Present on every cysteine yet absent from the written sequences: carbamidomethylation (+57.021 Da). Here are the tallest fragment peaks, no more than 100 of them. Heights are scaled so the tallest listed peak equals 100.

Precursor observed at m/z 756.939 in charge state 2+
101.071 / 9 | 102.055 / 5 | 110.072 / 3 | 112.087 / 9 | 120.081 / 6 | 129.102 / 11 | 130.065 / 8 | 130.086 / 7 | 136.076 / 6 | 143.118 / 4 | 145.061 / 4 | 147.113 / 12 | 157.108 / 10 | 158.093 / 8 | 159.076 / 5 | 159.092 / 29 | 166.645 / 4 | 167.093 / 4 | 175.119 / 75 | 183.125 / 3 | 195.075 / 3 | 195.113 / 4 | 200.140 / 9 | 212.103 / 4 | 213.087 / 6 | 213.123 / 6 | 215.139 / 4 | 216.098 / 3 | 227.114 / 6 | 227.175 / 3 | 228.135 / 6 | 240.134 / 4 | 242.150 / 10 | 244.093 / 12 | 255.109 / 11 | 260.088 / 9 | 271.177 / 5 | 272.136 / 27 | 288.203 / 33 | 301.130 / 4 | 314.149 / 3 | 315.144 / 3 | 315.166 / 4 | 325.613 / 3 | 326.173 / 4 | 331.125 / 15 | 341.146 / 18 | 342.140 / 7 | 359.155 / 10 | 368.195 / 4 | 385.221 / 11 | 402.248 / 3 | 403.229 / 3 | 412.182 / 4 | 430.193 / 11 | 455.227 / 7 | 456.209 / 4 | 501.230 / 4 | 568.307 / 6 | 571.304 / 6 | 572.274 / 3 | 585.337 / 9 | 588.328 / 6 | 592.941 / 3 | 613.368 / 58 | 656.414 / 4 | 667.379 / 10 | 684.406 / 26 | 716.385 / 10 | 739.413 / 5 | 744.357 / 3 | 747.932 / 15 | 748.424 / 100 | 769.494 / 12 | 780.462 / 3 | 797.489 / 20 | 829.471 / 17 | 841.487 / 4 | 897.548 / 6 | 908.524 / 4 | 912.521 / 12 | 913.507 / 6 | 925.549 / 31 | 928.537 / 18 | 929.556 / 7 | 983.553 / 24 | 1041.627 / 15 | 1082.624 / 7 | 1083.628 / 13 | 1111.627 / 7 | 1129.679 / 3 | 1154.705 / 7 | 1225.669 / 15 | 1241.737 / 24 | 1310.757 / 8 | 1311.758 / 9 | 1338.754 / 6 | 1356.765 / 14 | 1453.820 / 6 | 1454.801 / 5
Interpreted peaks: Imm-Q 101.071, Imm-R-17 112.087, y1-18 157.108, y1-17 158.093, Imm-W 159.092, y1 175.119, int(NI-28) 200.140, int(LL) 227.175, int(NI) 228.135, int(IQ) 242.150, b2-17 255.109, y2-17 271.177, b2 272.136, y2 288.203, int(WN) 301.130, int(QW) 315.144, b3-17 342.140, y3-17 385.221, y3 402.248, b4-17 455.227, b5-17 568.307, y4-17 571.304, b5 585.337, y4 588.328, a6 656.414, b6-17 667.379, b6 684.406, y5 716.385, parent-18(2+) 747.932, parent-17(2+) 748.424, a7 769.494, b7-17 780.462, b7 797.489, y6 829.471, a8 897.548, b8-17 908.524, b8 925.549, y7 928.537, y8 1041.627, a9 1083.628, b9 1111.627, y9 1154.705, b10 1225.669, y10 1241.737, a11 1310.757, a11 M+1 1311.758, b11 1338.754, y11 1356.765
Candidates, best first:
1. RDSLLVIQWNIR, 0.99
Modifications: none | Calculated monoisotopic mass: 1511.8572 Da | Bonds covered: 11 of 11 | Source protein: Myosin-7 (MYH7, P12883) | Position in protein: 808-819 | Order not fixed by the main ion series: none

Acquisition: The origin of the sample is Homo sapiens. The sample: clinical group: histologically normal; time: adult; material: heart; extract: SDS-PAGE gel protein fractionation; method: gel fractionation, LTQ Orbitrap Velos; fraction: 03. For digestion, trypsin was used. Fragmentation mode: HCD.